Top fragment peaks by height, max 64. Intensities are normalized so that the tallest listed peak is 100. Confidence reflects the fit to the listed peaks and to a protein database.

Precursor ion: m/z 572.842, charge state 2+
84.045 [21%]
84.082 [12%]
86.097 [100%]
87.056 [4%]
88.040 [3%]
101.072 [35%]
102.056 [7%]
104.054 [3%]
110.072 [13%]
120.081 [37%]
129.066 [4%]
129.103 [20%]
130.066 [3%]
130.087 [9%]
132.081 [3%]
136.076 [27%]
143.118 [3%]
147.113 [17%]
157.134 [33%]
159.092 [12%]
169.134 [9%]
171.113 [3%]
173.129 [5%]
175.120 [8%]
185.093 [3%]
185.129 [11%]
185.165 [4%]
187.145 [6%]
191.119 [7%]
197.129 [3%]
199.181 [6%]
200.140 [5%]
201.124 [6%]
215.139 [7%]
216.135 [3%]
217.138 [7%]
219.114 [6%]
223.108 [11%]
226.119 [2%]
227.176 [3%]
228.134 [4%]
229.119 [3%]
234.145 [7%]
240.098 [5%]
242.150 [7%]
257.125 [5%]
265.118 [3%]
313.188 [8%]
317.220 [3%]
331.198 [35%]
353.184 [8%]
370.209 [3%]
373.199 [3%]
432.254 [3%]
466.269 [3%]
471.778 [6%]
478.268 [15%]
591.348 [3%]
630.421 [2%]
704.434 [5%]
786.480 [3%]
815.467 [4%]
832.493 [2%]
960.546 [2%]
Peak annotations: y1 +K (147.113), y2 +S (234.145), y3 +P (331.198), y4 +F (478.268), y5 +L (591.348), y6 +L (704.434), y7 +Q (832.493), y8 +Q (960.546), b2 +AL (185.129), b3 +Q (313.188), y1-18 (129.103), y1-17 (130.087), y2-18 (216.135), y7-17 (815.467), y8-18(2+) (471.778), a2 (157.134), int PS (185.093), int LL-28 (199.181), int LL (227.176), int LQ (242.150), int QQ (257.125), int LQQ (370.209), imm Q-17 (84.045), imm K-17 (84.082), imm L/I (86.097), imm Q (101.072), imm F (120.081)
Shortlist:
- ALQQLLFPSK, probability 99%
PTMs: none
Elemental formula: C54H89N13O14
Monoisotopic mass: 1143.6652 Da
Intensity explained: 66%
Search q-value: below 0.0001
Source protein: Sodium-coupled neutral amino acid transporter 5 (Slc38a5, Q3U1J0)
Species: Mus musculus
Measured neutral mass: 1143.669 Da

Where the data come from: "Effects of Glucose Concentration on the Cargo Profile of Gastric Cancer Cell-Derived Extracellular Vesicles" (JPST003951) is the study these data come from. The material is from Mus musculus. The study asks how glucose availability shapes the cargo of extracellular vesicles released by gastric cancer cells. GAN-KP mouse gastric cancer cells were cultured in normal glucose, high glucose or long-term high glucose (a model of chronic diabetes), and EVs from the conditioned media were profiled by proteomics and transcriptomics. Conditions of this sample: strain: GAN-KP gastric cancer cells; material: extracellular vesicles from conditioned medium. Digestion was done with trypsin. Acquired on Q Exactive.